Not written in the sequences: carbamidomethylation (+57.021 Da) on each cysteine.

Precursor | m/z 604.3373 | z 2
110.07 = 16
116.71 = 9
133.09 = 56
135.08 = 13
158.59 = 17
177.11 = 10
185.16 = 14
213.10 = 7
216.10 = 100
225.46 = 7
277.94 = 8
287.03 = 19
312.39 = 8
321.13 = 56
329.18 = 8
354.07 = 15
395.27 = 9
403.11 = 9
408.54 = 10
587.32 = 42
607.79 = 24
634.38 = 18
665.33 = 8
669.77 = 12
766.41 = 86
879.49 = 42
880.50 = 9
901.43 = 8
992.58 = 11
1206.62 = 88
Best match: TNLITGFLGSGK
Match probability: 0.90
Mods: none
Calculated monoisotopic mass: 1206.6608 Da
Error: -0.7 ppm
Matched intensity: 34%
Bond coverage: 3 of 11
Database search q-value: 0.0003
Annotated peaks: b2 at 216.10; b3 at 329.18; y8 at 766.41; y9 at 879.49; y10 at 992.58

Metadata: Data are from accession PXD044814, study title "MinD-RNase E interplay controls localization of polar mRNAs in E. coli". This sample is of Escherichia coli origin. The sample: strain: chi1488 (minicell-producing); material: minicells (cell poles); extract: anti-GFP pull-down of MS2-GFP-bound RNA, on-bead tryptic digest. The sample was digested using trypsin. Spectra from Q Exactive Plus. Fragments with a clear isotope pattern were recalculated as singly charged ions.